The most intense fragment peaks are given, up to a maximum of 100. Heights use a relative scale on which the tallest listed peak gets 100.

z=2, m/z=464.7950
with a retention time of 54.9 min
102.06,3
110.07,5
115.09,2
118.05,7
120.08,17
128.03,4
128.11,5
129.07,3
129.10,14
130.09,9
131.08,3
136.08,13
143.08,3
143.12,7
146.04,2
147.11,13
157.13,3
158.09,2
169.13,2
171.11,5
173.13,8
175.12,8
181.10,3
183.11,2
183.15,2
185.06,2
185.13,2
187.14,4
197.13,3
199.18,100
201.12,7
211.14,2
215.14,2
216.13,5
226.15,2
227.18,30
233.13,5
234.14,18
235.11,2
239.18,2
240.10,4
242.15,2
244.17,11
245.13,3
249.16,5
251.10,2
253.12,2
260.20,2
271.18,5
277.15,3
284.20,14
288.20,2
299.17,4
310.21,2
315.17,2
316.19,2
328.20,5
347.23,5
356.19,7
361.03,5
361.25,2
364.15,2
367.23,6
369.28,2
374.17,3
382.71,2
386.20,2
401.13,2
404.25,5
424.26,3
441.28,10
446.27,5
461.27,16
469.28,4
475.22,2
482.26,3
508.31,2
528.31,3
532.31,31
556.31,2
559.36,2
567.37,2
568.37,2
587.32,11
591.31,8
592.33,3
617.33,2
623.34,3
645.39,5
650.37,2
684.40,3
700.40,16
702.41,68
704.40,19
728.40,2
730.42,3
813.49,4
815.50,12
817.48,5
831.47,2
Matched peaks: y1 +K at 147.11; y2 +S at 234.14; y3 +L at 347.23; y4 +G at 404.25; y5 +G at 461.27; y6 +A at 532.31; y7 +I at 645.39; y8 +G at 702.41; y9 +L at 815.50; b2 +LL at 227.18; b3 +G at 284.20; y1-H2O at 129.10; y1-NH3 at 130.09; y2-H2O at 216.13; y8-H2O at 684.40; a2 at 199.18; int(AG) at 129.07; int(LG-CO) at 143.12; int(IA-CO) at 157.13; int(LG) at 171.11; int(LS-CO) at 173.13; int(LS-H2O) at 183.11; int(IA) at 185.13; int(LS) at 201.12; int(GIA) at 242.15; int(GIAG) at 299.17; int(GGLS) at 315.17
ID: LLGIAGGLSK
Confidence: high
Formula: C42H77N11O12
Calculated monoisotopic mass: 927.5753 Da
Precursor mass error: +0.1 ppm
Cleavages seen: 9 of 9
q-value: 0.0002
Organism: Drosophila melanogaster
Measured neutral mass: 927.575 Da
Order not shown by the fragments: none

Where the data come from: Sample: Drosophila melanogaster. Proteolytic enzyme: trypsin. MS2 spectra: HCD, acquired on Q Exactive.